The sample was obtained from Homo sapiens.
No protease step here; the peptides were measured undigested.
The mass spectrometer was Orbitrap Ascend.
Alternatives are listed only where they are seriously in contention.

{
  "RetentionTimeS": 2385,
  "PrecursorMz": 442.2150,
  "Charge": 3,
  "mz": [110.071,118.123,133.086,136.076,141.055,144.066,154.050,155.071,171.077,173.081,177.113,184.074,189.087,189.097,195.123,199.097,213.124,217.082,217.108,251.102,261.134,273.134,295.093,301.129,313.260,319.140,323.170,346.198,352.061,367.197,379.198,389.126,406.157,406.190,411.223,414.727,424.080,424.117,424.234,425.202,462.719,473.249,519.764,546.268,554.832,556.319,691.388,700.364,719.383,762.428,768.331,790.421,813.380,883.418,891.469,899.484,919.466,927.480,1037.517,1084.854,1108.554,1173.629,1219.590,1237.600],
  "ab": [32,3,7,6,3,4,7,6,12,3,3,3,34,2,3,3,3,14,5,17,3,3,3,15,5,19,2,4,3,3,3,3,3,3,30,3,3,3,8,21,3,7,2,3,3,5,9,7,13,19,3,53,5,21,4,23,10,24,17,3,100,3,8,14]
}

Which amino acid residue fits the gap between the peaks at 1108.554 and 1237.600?
Taking the difference yields 129.046, in agreement with glutamate (E), residue mass 129.043.

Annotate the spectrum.
imm(H) 110.071
imm(Y) 136.076
a2 189.087
b2 217.082
y2-18 301.129
y2 319.140
y7^2 462.719
y9-17^2 546.268
y6 768.331
y8 1037.517
y9 1108.554
y10-18 1219.590
y10 1237.600

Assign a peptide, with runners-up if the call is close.
SEAIRSQYAHY, probability 0.99

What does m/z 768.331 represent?
What appears at m/z 768.331 is y6, namely the last 6 residues (SQYAHY), charge 1+.

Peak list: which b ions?
b2.

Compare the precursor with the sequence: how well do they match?
The theoretical m/z is 442.2142, which gives an error of +1.8 ppm.

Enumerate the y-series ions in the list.
y2, y6, y7, y8, y9 and y10.